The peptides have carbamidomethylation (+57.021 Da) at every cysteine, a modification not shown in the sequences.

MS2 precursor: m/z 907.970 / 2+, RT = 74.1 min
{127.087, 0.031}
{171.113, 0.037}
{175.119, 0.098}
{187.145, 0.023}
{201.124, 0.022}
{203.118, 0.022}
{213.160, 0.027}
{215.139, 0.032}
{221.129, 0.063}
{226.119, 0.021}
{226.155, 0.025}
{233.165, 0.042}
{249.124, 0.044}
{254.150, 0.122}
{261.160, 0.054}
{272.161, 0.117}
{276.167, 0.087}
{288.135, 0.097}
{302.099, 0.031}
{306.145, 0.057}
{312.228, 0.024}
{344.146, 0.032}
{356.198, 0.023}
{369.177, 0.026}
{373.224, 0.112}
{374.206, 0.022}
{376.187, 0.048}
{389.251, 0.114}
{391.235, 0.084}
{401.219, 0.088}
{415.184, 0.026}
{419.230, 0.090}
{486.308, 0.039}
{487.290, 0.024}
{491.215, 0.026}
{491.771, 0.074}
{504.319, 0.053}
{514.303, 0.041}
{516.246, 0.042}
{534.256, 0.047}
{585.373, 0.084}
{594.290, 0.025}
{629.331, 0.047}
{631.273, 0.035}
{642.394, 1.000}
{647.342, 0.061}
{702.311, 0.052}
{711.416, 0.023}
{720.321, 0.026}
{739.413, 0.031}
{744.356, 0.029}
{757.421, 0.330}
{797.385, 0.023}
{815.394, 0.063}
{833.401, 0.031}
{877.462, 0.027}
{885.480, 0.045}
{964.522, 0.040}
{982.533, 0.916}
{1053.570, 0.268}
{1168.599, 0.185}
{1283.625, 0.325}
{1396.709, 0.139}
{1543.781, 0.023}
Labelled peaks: 175.119 is y1 +R, 276.167 is y2 +T, 389.251 is y3 +L, 585.373 is y5 +PV, 642.394 is y6 +G, 757.421 is y7 +N(deam), 885.480 is y8 +Q, 982.533 is y9 +P, 491.771 is y9²⁺, 1053.570 is y10 +A, 1168.599 is y11 +D, 1283.625 is y12 +D, 1396.709 is y13 +L, 1543.781 is y14 +F, 171.113 is b2 +LG, 272.161 is b3 +T, 419.230 is b4 +F, 647.342 is b6 +LD, 833.401 is b8 +DA, 739.413 is y7-H2O, 964.522 is y9-H2O, 254.150 is b3-H2O, 401.219 is b4-H2O, 514.303 is b5-H2O, 629.331 is b6-H2O, 744.356 is b7-H2O, 815.394 is b8-H2O, 391.235 is a4, 187.145 is internal-LT-CO, 213.160 is internal-VL, 215.139 is internal-LT, 221.129 is internal-TF-CO, 226.119 is internal-PQ, 233.165 is internal-FL-CO, 249.124 is internal-TF, 261.160 is internal-FL, 288.135 is internal-GTF-H2O, 302.099 is internal-DDA, 306.145 is internal-GTF, 344.146 is internal-LDD, 369.177 is internal-N(deam)GPV, 376.187 is internal-FLD, 415.184 is internal-LDDA, 491.215 is internal-FLDD, 594.290 is internal-PQN(deam)GPV
Putative IDs:
- LGTFLDDAPQN(deam)GPVLTR (almost certain)
Formula: C80H127N21O27
Theoretical neutral mass: 1813.9210 Da
Explained intensity: 89%
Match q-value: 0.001
Neutral mass: 1813.925 Da
Order taken from the database: L1-G2, P13-V14

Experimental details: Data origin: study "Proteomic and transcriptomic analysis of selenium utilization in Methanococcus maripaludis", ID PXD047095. Material from Methanococcus maripaludis was analysed. The study asks which genes and proteins of the methanogenic archaeon Methanococcus maripaludis respond to selenium supply. Five replicate cultures grown with selenite (culture 0) were serially passaged eight times in selenium-free medium (cultures 1 to 8), and the proteome and transcriptome of selenium-adequate and selenium-depleted cells were compared. Selenium sources and putative transporter mutants were further tested with a reporter strain. The sample: strain: JJ (DSM 2067); genome: CP026606; material: cells; medium: McSe medium. Protein cleavage by trypsin. Acquisition details: instrument Q Exactive, fragmentation HCD.